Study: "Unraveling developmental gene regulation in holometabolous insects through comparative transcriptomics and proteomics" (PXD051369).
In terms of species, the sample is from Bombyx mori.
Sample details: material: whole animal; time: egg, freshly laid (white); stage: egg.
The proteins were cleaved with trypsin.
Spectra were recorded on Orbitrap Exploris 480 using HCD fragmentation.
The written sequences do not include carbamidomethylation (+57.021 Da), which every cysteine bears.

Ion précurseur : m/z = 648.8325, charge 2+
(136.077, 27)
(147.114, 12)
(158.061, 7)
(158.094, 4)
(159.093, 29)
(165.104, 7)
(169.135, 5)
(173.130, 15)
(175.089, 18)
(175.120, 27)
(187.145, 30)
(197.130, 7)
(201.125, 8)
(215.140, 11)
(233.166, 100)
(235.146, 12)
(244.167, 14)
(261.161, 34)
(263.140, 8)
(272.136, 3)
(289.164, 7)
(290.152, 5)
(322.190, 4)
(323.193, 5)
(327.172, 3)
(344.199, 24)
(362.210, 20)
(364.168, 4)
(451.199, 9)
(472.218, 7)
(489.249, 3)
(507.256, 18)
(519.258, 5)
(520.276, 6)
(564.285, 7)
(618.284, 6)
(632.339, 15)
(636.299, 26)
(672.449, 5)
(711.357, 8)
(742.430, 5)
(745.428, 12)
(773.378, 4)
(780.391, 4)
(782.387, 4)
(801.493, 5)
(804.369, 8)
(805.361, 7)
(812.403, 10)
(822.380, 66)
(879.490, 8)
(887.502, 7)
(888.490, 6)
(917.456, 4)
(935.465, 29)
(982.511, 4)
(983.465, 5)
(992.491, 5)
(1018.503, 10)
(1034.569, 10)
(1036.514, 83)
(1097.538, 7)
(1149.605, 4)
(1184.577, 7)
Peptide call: ISNGLTFLSGCK
Confidence in the match: 0.90
Chemical formula: C56H93N15O18S
Monoisotopic mass: 1295.6544 Da
Mass error: -3.0 ppm
Intensity explained: 9%
Bonds covered: 8 of 11
Marked peaks: 173.130 a2, 147.114 y1, 812.403 y7, 451.199 y4, 711.357 y6, 201.125 b2, 564.285 y5, 982.511 y9, 364.168 y3